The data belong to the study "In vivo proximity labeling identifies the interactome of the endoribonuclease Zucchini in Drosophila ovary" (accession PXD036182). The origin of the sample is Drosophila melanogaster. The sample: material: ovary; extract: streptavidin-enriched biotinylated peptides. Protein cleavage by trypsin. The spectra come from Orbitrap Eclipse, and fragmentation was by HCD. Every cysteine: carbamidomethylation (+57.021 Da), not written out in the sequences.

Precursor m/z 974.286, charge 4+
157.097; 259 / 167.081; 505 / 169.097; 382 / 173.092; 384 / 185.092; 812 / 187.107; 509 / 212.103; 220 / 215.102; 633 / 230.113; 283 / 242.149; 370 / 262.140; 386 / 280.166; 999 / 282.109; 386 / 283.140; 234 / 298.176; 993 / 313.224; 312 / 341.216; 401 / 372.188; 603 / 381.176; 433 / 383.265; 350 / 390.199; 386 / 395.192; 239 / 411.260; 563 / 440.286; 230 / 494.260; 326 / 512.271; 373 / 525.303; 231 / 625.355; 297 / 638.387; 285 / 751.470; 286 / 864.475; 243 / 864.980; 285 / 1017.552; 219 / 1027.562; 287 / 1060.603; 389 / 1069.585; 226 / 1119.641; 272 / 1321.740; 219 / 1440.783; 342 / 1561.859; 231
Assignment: VDPSIIGGLIVSIGDKYVDMSIATKVKLYTDVIQTAA
Conf.: possible, 60%
Peak labels: 280.166: int PSI-H2O; 298.176: int PSI; 215.102: b2; 372.188: y4-H2O; 411.260: int PSII; 187.107: a2; 381.176: b4-H2O; 341.216: int VIQ; 262.140: y3; 390.199: y4; 512.271: b5; 383.265: int GLIV; 494.260: b5-H2O; 625.355: b6; 864.980: b17^2+ M+1; 864.475: b17^2+; 525.303: int PSIIGG; 1321.740: y12